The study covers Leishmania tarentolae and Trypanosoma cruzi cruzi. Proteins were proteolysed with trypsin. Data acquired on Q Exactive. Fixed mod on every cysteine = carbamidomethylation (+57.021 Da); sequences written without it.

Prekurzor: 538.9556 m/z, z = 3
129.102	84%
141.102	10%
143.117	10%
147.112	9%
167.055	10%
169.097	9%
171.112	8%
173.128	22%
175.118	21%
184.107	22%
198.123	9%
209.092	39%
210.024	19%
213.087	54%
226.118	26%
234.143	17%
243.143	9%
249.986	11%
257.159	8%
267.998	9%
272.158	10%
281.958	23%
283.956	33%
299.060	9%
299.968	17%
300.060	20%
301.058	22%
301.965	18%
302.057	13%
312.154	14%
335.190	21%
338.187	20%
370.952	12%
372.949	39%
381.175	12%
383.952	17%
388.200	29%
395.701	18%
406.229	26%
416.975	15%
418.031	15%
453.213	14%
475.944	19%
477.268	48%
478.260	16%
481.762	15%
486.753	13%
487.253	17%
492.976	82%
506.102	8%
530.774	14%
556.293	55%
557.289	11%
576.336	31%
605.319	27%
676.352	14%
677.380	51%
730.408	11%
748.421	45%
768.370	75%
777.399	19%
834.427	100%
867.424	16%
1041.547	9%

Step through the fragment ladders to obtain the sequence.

Precursor (3+) at m/z 538.9556: neutral mass 1613.845 Da.

The y ions, taken from the C-terminus, build up from water plus a proton (19.018):
y1 147.112: +128.094 = K
y2 234.143: +87.031 = S
y3 335.190: +101.047 = T
y4 406.229: +71.039 = A
y5 477.268: +71.039 = A
y6 576.336: +99.068 = V
y7 677.380: +101.044 = T
y8 748.421: +71.041 = A
Gap from the last y ion to MH+: 866.43 = a stretch of undetermined residues

b ladder from the N-terminus, baseline proton = 1.007:
b2 257.159: +256.152 = a gap that could be K + Q
b3 388.200: +131.041 = M
b5 556.293: +168.093 = a gap that could be A + P
b7 768.370: +212.077 = a gap that could be D + P
b8 867.424: +99.054 = V

That gives (256.152 Da)M(168.093 Da)(212.077 Da)VATVAATSK; these steps do not settle the rest.

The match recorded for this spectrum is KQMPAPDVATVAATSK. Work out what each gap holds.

KQ accounts for the 256.152 gap (calc. 256.154).
PA accounts for the 168.093 gap (calc. 168.090).
PD accounts for the 212.077 gap (calc. 212.080).
Total: 1613.845 Da calculated, 1613.845 Da from the precursor.

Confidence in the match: high, 99%
Peak identities: {"y(1) +K": 147.112, "y(2) +S": 234.143, "y(3) +T": 335.190, "y(4) +A": 406.229, "y(5) +A": 477.268, "y(6) +V": 576.336, "y(7) +T": 677.380, "y(8) +A": 748.421, "y(10)++ +DV": 481.762, "b(2) +KQ": 257.159, "b(3) +M": 388.200, "b(5) +PA": 556.293, "b(7) +PD": 768.370, "b(8) +V": 867.424, "b(12)++": 605.319, "y(1)-H2O": 129.102, "y(8)-H2O": 730.408, "y(11)-H2O": 1041.547, "y(12)-NH3++": 557.289, "int VAT": 272.158, "int PDV": 312.154, "int PAPD": 381.175}